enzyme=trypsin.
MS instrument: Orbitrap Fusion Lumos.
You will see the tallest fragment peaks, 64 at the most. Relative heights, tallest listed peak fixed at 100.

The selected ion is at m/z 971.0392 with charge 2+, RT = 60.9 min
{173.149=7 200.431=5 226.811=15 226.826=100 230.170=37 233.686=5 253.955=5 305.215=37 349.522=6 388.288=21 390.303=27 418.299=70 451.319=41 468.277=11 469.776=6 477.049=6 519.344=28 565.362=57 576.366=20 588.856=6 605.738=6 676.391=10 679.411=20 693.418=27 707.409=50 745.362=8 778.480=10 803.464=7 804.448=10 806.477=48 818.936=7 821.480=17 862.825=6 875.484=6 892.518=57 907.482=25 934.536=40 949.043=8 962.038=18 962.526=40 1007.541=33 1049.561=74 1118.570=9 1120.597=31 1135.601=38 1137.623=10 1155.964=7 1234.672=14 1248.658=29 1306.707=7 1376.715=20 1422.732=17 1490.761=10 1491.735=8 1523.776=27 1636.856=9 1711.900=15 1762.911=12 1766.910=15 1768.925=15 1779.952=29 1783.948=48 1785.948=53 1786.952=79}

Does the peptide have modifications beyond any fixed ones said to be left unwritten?
Yes, modified as follows: a TMTpro tag on the N-terminus and a TMTpro tag on K12.

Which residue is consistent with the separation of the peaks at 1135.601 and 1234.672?
Measured gap 99.071 versus residue mass 99.068: a match to valine (V).

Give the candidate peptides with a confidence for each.
* (+304.21)-LTGMVQDAQQNK(+304.21), probability 99%

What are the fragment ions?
{"305.22": "cleaved tag", "390.30": "a1", "418.30": "b1", "451.32": "y1", "519.34": "b2", "565.36": "y2", "576.37": "b3", "676.39": "y3-NH3", "679.41": "a4", "693.42": "y3", "707.41": "b4", "778.48": "a5", "803.46": "y4-H2O", "804.45": "y4-NH3", "806.48": "b5", "821.48": "y4", "875.48": "y5-NH3", "892.52": "y5", "934.54": "b6", "962.04": "parent-H2O++", "962.53": "parent-NH3++", "1007.54": "y6", "1049.56": "b7", "1118.57": "y7-NH3", "1120.60": "b8", "1135.60": "y7", "1234.67": "y8", "1248.66": "b9", "1376.72": "b10", "1422.73": "y10", "1490.76": "b11", "1523.78": "y11"}

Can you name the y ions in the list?
y1, y2, y3, y4, y5, y6, y7, y8, y10 and y11.

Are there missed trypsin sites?
Zero missed sites.

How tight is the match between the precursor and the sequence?
The error is -0.4 ppm, given a calculated m/z of 971.0396.